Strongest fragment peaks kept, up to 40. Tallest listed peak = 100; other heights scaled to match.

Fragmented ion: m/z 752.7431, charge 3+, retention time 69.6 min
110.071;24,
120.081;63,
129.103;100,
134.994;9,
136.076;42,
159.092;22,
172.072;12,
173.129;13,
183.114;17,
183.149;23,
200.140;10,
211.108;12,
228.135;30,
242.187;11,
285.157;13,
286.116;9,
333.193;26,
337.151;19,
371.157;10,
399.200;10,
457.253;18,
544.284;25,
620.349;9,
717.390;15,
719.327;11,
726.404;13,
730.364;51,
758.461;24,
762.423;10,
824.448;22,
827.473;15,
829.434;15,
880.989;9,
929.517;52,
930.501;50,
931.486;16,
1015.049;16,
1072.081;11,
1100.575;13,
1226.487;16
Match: INGNPITIFQERDPSKIKW
Est. probability: 0.99
Alternative assignments: none
Modifications: none
Chemical formula: C103H162N28O29
Theoretical neutral mass: 2255.2063 Da
Intensity explained: 37%
Bond coverage: 8 of 18
From protein: Glyceraldehyde-3-phosphate dehydrogenase (GAPDH, P04406)
Residues: 69-87
Measured neutral mass: 2255.207 Da
Order not fixed by the main ion series: T7-D13, P14-I17, K18-W19
Ion assignments:
110.071;24 unknown,
120.081;63 Imm-F,
129.103;100 unknown,
134.994;9 unknown,
136.076;42 unknown,
159.092;22 Imm-W,
172.072;12 unknown,
173.129;13 unknown,
183.114;17 unknown,
183.149;23 unknown,
200.140;10 a2,
211.108;12 b2-NH3,
228.135;30 b2,
242.187;11 unknown,
285.157;13 b3,
286.116;9 internal-NGN,
333.193;26 y2,
337.151;19 unknown,
371.157;10 unknown,
399.200;10 b4,
457.253;18 unknown,
544.284;25 unknown,
620.349;9 unknown,
717.390;15 unknown,
719.327;11 unknown,
726.404;13 unknown,
730.364;51 unknown,
758.461;24 y6,
762.423;10 unknown,
824.448;22 y13 2+,
827.473;15 unknown,
829.434;15 unknown,
880.989;9 y14 2+,
929.517;52 y15 2+,
930.501;50 unknown,
931.486;16 unknown,
1015.049;16 y17 2+,
1072.081;11 y18 2+,
1100.575;13 unknown,
1226.487;16 unknown

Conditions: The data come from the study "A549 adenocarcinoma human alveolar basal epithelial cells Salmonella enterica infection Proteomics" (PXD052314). Species in the dataset: Escherichia coli and Homo sapiens. Experimental condition: strain: A549; material: cells. Peptides analyzed as is, no protease digest. Acquisition: HCD on Orbitrap Exploris 480.